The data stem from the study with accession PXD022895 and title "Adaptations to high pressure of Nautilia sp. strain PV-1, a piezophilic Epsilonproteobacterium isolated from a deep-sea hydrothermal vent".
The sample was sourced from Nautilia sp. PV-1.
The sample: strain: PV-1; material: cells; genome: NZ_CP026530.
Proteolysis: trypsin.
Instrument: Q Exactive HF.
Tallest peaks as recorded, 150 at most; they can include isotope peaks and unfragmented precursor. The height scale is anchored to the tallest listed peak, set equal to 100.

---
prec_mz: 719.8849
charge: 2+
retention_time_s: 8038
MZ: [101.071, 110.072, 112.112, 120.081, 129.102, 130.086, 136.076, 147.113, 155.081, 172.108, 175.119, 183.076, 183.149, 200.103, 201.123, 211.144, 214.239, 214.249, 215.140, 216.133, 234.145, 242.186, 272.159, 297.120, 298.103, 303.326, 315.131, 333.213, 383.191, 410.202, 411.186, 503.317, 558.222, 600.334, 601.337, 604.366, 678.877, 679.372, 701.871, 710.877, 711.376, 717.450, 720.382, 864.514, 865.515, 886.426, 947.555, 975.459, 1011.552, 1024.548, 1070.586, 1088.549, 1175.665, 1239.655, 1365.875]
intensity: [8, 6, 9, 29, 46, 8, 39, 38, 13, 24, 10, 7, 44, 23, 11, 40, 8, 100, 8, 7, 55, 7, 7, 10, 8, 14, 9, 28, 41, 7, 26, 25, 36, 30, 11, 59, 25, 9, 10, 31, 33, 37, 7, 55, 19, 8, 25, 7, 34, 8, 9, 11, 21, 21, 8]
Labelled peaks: 147.113 y1 +K, 234.145 y2 +S, 333.213 y3 +V, 503.317 y5 +GL, 604.366 y6 +T, 717.450 y7 +I, 864.514 y8 +F, 1011.552 y9 +M[+15.9949], 1239.655 y11 +DI, 200.103 b2 +QA, 315.131 b3 +D, 129.102 y1-H2O, 130.086 y1-NH3, 216.133 y2-H2O, 947.555 y9-CH4SO, 1175.665 y11-CH4SO, 183.076 b2-NH3, 297.120 b3-H2O, 298.103 b3-NH3, 410.202 b4-H2O, 411.186 b4-NH3, 558.222 b5-NH3, 975.459 b9-H2O, 1088.549 b10-H2O, 101.071 a1, 172.108 a2, 710.877 prec-H2O(2+), 711.376 prec-NH3(2+), 215.140 internal IT, 272.159 internal ITG, 120.081 immonium F, 865.515 y8 iso1
Peptide: QADIM[+15.9949]FITGLVSK (confident, 99%)
Modifications: oxidation on M5 | Elemental formula: C64H107N15O20S | Cleavages seen: 10 of 12 | From protein: NADH-ubiquinone oxidoreductase 20 kDa subunit (NAMH_1422, B9L626) | Precursor neutral mass: 1437.755 Da | Residues the ladder does not order: Q1-A2, G9-L10